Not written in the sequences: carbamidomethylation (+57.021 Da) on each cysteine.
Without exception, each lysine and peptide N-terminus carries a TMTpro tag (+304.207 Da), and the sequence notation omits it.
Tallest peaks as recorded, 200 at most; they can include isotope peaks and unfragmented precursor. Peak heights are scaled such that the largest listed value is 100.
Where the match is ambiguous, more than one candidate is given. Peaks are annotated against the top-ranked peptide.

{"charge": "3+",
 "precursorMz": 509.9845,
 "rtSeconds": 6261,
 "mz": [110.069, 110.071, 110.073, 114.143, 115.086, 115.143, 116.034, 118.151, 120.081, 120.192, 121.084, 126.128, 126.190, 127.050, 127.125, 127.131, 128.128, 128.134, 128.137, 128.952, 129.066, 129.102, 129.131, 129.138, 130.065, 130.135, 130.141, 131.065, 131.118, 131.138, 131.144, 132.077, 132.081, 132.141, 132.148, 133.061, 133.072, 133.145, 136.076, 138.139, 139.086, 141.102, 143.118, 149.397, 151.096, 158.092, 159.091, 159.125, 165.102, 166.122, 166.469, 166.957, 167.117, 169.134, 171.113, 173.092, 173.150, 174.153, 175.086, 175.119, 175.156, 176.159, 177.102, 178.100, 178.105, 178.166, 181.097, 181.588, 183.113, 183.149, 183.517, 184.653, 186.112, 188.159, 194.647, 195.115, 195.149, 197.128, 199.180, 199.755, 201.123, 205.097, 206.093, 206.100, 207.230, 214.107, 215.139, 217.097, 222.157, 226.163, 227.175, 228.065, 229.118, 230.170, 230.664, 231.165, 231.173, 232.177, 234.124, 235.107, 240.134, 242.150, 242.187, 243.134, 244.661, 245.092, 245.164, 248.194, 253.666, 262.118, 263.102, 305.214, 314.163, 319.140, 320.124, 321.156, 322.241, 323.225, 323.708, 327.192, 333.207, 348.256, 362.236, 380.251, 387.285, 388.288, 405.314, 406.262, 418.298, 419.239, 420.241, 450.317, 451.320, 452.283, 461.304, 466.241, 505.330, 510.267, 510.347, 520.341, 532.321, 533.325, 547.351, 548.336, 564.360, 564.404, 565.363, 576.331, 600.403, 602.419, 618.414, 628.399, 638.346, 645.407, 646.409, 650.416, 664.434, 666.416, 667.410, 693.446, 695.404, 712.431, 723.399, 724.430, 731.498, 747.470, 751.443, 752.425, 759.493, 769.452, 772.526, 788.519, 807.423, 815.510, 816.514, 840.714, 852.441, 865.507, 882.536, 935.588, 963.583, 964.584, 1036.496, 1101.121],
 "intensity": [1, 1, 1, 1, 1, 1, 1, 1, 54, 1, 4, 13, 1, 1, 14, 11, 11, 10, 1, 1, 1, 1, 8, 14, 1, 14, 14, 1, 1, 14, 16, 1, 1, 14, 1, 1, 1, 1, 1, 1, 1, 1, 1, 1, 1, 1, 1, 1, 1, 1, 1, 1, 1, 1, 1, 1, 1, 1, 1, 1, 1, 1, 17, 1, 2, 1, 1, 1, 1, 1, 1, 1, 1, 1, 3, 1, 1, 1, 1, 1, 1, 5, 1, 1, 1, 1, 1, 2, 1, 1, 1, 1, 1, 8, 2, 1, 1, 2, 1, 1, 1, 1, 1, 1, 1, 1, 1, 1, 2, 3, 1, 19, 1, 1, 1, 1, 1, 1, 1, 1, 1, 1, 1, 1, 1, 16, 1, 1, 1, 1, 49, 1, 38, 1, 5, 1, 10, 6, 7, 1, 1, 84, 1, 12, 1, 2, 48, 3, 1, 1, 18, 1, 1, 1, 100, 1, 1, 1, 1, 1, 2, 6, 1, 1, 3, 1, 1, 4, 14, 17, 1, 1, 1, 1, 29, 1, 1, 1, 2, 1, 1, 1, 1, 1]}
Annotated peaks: 120.08 -> immonium F; 121.08 -> immonium F iso1; 126.13 -> reporter; 127.13 -> reporter; 127.13 -> reporter; 128.13 -> reporter; 128.13 -> reporter; 128.14 -> reporter; 129.13 -> reporter; 129.14 -> reporter; 130.14 -> reporter; 130.14 -> reporter; 131.14 -> reporter; 131.14 -> reporter; 132.14 -> reporter; 132.15 -> reporter; 133.15 -> reporter; 143.12 -> int LG-CO; 171.11 -> int LG; 177.10 -> int GF-CO; 178.11 -> int GF-CO iso1; 199.18 -> int LL-CO; 205.10 -> int GF; 206.10 -> int GF iso1; 226.16 -> y1²⁺; 227.18 -> int LL; 234.12 -> int FN-CO; 262.12 -> int FN; 305.21 -> whole tag; 319.14 -> int GFN; 420.24 -> b1; 451.32 -> y1; 505.33 -> a2; 533.33 -> b2; 547.35 -> y2-H2O; 548.34 -> y2-NH3; 565.36 -> y2; 618.41 -> a3; 628.40 -> b3-H2O; 646.41 -> b3; 695.40 -> y3-NH3; 712.43 -> y3; 731.50 -> a4; 751.44 -> y4-H2O; 752.43 -> y4-NH3; 759.49 -> b4; 769.45 -> y4; 788.52 -> a5; 816.51 -> b5; 865.51 -> y5-NH3; 882.54 -> y5; 935.59 -> a6; 963.58 -> b6; 964.58 -> b6 iso1
Potential peptides: {"DLLLGFNK": "99%"}
Formula: C59[13C]14H120N12[15N]4O18; Mass error: -0.1 ppm; Share of listed intensity explained: 87%; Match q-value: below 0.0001; Protein match: Integral membrane protein 2A (Itm2a, Q61500); Stretches of unproven order: none

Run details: Source species: Mus musculus. The sample: material: chondrocytes; extract: total protein (unenriched); fraction: 06. The protein sample was treated with trypsin for digestion. Instrument: Orbitrap Fusion Lumos.